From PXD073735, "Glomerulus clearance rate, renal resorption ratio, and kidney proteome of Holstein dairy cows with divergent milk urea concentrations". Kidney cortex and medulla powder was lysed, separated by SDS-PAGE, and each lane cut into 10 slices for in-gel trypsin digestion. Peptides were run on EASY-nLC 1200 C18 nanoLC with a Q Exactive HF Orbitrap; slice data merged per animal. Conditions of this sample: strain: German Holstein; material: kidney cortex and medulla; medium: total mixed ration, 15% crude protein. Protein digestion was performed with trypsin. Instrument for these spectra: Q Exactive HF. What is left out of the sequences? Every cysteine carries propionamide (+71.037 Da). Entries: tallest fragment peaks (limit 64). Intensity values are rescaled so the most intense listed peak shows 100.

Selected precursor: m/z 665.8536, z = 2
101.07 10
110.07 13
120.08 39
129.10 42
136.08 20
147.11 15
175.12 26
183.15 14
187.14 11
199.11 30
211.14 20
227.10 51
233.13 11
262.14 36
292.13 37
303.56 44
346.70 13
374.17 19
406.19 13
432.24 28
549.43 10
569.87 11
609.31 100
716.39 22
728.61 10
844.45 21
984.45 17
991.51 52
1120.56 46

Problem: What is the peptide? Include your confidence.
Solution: LPEFQDEALLR
Assignment confidence: 99%
Other possibilities: none in contention

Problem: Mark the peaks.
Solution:
609.31,y10²⁺
991.51,y8
227.10,internal PE
1120.56,y9
120.08,immonium F
199.11,internal PE-CO
175.12,y1
716.39,y6
844.45,y7
211.14,b2
183.15,a2
101.07,immonium Q

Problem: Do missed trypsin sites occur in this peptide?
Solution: Zero.

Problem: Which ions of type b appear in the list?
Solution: b2.